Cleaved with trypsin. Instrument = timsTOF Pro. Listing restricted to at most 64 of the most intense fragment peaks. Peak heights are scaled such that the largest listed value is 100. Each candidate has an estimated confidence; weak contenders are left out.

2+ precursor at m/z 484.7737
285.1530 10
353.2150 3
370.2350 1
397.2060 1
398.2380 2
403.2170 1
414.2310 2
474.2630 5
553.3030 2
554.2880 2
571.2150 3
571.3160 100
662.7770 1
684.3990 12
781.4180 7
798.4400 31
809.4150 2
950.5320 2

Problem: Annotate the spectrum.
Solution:
474.26 y4
571.32 y5 +P
684.40 y6 +I
798.44 y7 +N
285.15 b3 +GIN
398.24 b4 +I
553.30 y5-18
554.29 y5-17
781.42 y7-17
397.21 PALD internal

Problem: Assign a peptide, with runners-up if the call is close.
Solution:
#1 GINIPALDR (prob. 0.99)

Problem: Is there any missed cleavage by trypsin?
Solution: None.

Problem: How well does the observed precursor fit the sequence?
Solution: The deviation from the calculated m/z of 484.7798 is -12.6 ppm.